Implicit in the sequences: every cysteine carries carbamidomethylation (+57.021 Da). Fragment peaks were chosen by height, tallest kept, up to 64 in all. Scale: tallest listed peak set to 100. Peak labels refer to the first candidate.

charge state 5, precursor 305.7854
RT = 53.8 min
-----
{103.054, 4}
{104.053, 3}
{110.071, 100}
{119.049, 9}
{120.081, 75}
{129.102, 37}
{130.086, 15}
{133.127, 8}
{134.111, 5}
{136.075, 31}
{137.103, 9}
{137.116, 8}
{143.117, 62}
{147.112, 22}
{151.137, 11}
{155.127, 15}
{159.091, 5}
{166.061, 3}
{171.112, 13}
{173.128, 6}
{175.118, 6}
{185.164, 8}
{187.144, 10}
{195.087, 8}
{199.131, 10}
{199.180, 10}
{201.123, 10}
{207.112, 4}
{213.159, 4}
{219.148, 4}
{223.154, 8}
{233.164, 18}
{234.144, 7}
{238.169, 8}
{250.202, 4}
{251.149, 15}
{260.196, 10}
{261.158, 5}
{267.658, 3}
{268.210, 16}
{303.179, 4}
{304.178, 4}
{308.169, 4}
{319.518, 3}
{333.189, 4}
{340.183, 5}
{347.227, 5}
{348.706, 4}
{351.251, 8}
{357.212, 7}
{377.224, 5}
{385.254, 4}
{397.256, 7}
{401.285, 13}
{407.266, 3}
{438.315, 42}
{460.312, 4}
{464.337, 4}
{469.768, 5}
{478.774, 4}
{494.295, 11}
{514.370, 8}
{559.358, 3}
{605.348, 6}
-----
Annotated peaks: 147.11 [y1], 260.20 [y2], 397.26 [y3], 199.13 [y3(2+)], 267.66 [y4(2+)], 605.35 [y5], 303.18 [y5(2+)], 478.77 [y8(2+)], 319.52 [y8(3+)], 357.21 [y9(3+)], 129.10 [y1-H2O], 130.09 [y1-NH3], 469.77 [y8-H2O(2+)], 110.07 [imm. H]
Shortlist:
1) VKLDIHTLAHHLK	almost certain
Molecular formula: C70H117N21O17
Theoretical neutral mass: 1523.8936 Da
From protein: GTPase-activating protein and VPS9 domain-containing protein 1 (GAPVD1, Q14C86)
Protein positions: 2-14
Taxon: Homo sapiens
Neutral mass: 1523.891 Da
Order taken from the database: V1-D4, H6-L8

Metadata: In terms of species, the sample is from Homo sapiens. Sample conditions: material: cultured cells; method: SILAC triplex (light, medium, heavy), Q Exactive HCD DDA; mixed cell types: embryonic stem cells, embryonic stem cell-derived MSC, bone marrow-derived MSC; extract: cytosolic protein fraction; fraction: 12. For digestion, trypsin was used. Fragmentation used: HCD.